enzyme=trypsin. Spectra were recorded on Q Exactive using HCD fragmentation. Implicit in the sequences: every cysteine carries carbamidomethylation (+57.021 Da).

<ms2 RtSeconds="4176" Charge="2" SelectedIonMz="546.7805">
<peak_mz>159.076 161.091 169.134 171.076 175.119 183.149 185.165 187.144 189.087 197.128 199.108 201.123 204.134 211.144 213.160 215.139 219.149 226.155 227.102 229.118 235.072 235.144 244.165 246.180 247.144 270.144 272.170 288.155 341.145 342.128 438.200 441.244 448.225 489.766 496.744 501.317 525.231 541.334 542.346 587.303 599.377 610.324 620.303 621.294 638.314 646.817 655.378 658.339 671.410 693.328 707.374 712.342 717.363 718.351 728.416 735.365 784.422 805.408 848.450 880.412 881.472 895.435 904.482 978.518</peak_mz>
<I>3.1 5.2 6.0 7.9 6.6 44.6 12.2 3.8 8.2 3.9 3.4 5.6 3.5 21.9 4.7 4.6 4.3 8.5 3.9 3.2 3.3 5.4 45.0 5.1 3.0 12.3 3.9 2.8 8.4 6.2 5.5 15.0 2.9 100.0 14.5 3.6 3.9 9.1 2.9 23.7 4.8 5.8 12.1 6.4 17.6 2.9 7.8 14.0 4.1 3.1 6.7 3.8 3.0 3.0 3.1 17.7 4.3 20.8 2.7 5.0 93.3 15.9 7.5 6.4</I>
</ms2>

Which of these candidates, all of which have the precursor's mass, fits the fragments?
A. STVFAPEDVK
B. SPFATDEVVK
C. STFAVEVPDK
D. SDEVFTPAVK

A

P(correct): 0.99
Peaks accounted for: 161.091 a2 | 171.076 b2-H2O | 189.087 b2 | 246.180 y2 | 270.144 b3-H2O | 288.155 b3 | 587.303 y5 | 658.339 y6 | 805.408 y7 | 904.482 y8